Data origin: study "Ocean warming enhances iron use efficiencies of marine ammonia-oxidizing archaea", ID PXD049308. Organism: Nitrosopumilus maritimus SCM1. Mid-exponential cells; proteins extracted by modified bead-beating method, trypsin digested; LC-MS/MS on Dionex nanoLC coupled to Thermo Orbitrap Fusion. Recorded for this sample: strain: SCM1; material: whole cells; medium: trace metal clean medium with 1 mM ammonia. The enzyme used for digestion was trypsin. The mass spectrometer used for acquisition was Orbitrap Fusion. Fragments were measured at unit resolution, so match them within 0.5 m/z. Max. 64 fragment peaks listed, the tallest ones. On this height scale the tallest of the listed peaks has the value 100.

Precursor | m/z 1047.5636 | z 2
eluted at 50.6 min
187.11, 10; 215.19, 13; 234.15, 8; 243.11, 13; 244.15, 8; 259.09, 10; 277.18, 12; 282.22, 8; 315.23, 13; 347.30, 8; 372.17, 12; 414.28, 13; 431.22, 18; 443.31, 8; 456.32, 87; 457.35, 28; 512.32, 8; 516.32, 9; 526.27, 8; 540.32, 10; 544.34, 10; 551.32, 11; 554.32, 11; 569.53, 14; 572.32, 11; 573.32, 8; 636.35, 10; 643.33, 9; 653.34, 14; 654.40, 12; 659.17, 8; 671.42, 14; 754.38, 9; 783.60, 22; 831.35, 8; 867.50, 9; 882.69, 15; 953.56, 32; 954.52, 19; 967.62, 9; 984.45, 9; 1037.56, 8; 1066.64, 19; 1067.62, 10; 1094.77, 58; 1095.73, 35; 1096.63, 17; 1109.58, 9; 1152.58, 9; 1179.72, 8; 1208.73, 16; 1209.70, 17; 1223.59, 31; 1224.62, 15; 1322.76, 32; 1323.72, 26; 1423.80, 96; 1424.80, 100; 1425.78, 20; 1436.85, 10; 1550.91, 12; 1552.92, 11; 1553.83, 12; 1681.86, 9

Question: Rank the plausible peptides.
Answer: VSINQEPFLISDTVGFISK - 0.99

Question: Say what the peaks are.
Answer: y13 isotope 1424.80 | y13 1423.80 | y9 953.56 | y10 1066.64 | y9 isotope 954.52 | b6 671.42 | b6-H2O 653.34 | b4 414.28 | y14 isotope 1553.83 | y5 551.32 | y14 1552.92 | y10 isotope 1067.62 | b2 187.11 | a6 643.33 | y11 1179.72 | y3 347.30 | y2 234.15 | b3-H2O 282.22